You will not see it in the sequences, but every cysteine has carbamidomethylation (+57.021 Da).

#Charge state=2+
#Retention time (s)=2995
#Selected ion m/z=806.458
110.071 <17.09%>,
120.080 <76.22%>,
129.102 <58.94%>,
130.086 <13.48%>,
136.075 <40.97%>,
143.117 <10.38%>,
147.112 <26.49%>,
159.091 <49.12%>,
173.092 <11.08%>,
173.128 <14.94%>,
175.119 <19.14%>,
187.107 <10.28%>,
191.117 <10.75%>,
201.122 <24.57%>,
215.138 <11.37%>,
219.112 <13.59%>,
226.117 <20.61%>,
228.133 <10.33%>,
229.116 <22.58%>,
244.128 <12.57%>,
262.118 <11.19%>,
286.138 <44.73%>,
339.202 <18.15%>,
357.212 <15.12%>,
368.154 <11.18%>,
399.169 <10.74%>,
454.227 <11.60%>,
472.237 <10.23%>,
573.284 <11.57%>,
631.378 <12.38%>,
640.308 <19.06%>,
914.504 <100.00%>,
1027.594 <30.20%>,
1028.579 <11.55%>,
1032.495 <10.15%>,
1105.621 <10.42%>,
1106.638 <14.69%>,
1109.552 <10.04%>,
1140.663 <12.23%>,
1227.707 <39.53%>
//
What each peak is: 129.102 [y1-H2O], 130.086 [y1-NH3], 147.112 [y1], 159.091 [immonium W], 187.107 [internal VS], 201.122 [a2], 229.116 [b2], 244.128 [internal DK], 286.138 [b3], 357.212 [internal GVSL], 454.227 [b5-H2O], 472.237 [b5], 631.378 [y5], 640.308 [internal PWLQD], 914.504 [y7], 1027.594 [y8], 1140.663 [y9], 1227.707 [y10]
Top hit: LDGVSLLPWLQDKK
Reliability: very strong, 99%
Elemental formula: C75H122N18O21
Calculated monoisotopic mass: 1610.9032 Da
Intensity explained: 58%
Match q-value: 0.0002
Precursor neutral mass: 1610.901 Da

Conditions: Experimental condition: organism: human gut metagenome; material: feces (ex vivo cultured gut microbiota). The proteins underwent trypsin digestion. Tandem mass spectra were obtained on Orbitrap Exploris 480 by means of HCD fragmentation.